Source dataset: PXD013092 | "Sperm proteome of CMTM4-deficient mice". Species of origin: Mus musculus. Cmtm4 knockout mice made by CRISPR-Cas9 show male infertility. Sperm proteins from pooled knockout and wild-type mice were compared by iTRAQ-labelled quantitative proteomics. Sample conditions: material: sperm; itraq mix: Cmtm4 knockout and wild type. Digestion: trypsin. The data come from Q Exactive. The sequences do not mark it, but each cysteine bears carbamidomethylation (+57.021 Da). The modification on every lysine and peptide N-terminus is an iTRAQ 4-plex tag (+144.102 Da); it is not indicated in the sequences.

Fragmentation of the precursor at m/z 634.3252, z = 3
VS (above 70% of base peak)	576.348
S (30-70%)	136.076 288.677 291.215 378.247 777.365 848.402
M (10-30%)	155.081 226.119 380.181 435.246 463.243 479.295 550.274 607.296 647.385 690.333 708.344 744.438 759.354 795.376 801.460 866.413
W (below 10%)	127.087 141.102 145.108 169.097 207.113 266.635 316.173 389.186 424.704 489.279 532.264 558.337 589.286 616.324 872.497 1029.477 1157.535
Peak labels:
291.215: y1
378.247: y2
479.295: y3
576.348: y4
288.677: y4^2+
647.385: y5
744.438: y6
801.460: y7
872.497: y8
316.173: b2
463.243: b3
550.274: b4
607.296: b5
708.344: b6
795.376: b7
866.413: b8
1029.477: b9
1157.535: b11
558.337: y4-18
532.264: b4-18
589.286: b5-18
690.333: b6-18
777.365: b7-18
848.402: b8-18
435.246: a3
127.087: internal GP-28
141.102: internal PA-28
155.081: internal GP
169.097: internal PA
226.119: internal AGP
136.076: Y immonium
145.108: tag ion
Ranked matches:
* GNFSGTSAYAGPAPTSK | 0.99
Theoretical neutral mass: 1899.9570 Da; Error: -1.7 ppm; Matched intensity: 90%; Bonds covered: 15 of 16; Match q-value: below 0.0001; From protein: Speriolin (Spatc1, Q148B6); Taxon: Mus musculus